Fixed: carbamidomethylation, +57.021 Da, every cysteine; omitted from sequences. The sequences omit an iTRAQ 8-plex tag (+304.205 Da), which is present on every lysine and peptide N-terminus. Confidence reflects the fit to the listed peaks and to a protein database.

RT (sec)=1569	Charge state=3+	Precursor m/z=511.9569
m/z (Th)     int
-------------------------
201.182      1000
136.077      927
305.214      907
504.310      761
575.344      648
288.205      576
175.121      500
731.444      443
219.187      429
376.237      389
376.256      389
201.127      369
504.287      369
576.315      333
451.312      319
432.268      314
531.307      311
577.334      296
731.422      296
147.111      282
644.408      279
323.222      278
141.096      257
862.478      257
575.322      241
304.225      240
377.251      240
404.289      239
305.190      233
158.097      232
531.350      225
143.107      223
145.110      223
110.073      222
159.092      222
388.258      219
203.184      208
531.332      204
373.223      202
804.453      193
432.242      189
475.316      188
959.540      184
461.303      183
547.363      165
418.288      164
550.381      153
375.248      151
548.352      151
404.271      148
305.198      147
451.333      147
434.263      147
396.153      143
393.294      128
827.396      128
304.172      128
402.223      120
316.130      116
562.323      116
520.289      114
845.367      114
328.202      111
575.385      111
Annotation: y1-17 158.097, y1 175.121, whole tag 305.214, int PMS 316.130, y3-17 328.202, b1 376.256, y4 432.268, b2 504.310, y5 531.332, a3 547.363, b3 575.344, y6 644.408, y7 731.444, y8 862.478, y9 959.540
Best candidate: AQAPMSIVSLGR
Probability correct: 0.99
Other possibilities: -
Formula: C59[13C]7H116N19[15N]O19S; Calculated mass: 1532.8652 Da; Error: -10.6 ppm

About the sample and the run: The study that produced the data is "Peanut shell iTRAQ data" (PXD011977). In terms of species, the sample is from Arachis hypogaea. The sample: run type: fraction series; material: shell; extract: high-pH reversed-phase peptide fraction; itraq channels: mixed treatment conditions. The sample was digested using trypsin. Mass spectrometer used: TripleTOF 5600.